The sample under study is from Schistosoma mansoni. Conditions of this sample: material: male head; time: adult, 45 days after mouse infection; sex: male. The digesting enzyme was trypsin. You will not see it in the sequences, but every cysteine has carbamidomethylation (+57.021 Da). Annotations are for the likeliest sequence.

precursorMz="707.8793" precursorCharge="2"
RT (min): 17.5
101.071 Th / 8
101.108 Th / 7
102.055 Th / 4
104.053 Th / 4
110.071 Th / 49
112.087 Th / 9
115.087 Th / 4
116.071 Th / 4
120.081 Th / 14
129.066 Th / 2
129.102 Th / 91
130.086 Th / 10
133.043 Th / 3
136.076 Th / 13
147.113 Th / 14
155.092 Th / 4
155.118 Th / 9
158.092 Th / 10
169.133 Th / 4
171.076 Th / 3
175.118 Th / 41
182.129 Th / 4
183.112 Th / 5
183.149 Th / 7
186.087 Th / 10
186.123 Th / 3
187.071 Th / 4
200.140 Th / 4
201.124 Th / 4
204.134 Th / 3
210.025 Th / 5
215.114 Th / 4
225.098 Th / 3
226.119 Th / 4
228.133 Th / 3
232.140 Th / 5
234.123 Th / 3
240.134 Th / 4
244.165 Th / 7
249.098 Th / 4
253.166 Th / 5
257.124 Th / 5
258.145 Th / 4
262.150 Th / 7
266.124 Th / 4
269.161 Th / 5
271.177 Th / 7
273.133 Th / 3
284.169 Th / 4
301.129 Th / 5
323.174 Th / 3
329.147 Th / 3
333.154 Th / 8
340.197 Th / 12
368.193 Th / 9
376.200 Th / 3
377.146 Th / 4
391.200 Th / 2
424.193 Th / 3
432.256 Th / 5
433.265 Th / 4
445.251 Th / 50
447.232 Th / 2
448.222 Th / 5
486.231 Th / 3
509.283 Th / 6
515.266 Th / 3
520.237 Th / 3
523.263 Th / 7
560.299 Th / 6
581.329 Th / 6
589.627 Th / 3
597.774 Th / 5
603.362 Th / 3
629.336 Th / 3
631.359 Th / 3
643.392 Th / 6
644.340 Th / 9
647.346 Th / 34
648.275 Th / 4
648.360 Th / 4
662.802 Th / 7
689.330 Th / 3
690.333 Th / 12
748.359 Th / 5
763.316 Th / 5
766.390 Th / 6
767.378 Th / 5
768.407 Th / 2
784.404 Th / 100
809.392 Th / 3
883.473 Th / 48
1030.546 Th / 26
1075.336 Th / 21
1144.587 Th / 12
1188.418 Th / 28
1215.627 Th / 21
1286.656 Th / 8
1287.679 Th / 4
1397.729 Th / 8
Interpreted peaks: 175.118 is y1 +R; 262.150 is y2 +S; 432.256 is y4 +AV; 647.346 is y6 +SQ; 784.404 is y7 +H; 883.473 is y8 +V; 1030.546 is y9 +F; 1144.587 is y10 +N; 1215.627 is y11 +A; 1286.656 is y12 +A; 200.140 is b2 +KA; 271.177 is b3 +A; 631.359 is b6 +NFV; 768.407 is b7 +H; 158.092 is y1-NH3; 629.336 is y6-H2O; 766.390 is y7-H2O; 767.378 is y7-NH3; 182.129 is b2-H2O; 183.112 is b2-NH3; 253.166 is b3-H2O; 368.193 is b4-NH3; 515.266 is b5-NH3; 376.200 is b7-NH3^2; 101.108 is a1; 603.362 is a6; 186.087 is internal AN; 225.098 is internal HS; 240.134 is internal AVS-H2O; 257.124 is internal AAN; 258.145 is internal AVS; 333.154 is internal ANF; 424.193 is internal HSQA; 101.071 is immonium Q; 110.071 is immonium H; 112.087 is immonium R-NH3; 120.081 is immonium F
Likeliest peptide: KAANFVHSQAVSR - 99%
Elemental formula: C61H99N21O18 | Calculated monoisotopic mass: 1413.7477 Da | Error: -2.6 ppm | Bond coverage: 10 of 12 | Stretches of unproven order: S8-Q9, A10-V11